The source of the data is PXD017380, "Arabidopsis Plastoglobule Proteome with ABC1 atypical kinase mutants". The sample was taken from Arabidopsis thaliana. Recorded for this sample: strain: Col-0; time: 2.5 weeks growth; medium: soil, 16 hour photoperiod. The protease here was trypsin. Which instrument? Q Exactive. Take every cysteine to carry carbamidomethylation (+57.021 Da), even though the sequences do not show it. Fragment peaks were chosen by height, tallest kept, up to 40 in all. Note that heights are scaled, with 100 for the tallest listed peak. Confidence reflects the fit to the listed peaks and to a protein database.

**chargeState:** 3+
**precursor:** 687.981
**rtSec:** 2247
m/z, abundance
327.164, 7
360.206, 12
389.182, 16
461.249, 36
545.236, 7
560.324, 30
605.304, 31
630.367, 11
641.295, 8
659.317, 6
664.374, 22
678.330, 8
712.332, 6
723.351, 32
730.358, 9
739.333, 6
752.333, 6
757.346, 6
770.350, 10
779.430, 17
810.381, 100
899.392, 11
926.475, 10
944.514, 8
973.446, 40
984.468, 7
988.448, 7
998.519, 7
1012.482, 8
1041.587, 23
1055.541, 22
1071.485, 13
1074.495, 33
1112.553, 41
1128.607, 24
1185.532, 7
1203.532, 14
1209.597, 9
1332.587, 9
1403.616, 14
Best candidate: AFNPTQAEETYSM(+31.99)VTANR, 0.90
Elemental formula: C86H132N24O33S
Theoretical neutral mass: 2060.9109 Da
Intensity explained: 53%
Bonds covered: 10 of 17
Organism: Arabidopsis thaliana
Precursor neutral mass: 2060.921 Da
Order not shown by the fragments: A1-Q6, A16-R18
Explained peaks: y3 = 360.206; y4 = 461.249; y5 = 560.324; y6 = 723.351; y7 = 810.381; y8 = 973.446; y9 = 1074.495; y10 = 1203.532; y11 = 1332.587; y12 = 1403.616; b6 = 659.317; b7 = 730.358; b9 = 988.448; y10-H2O = 1185.532; y13-H2O²⁺ = 757.346; b10-H2O = 1071.485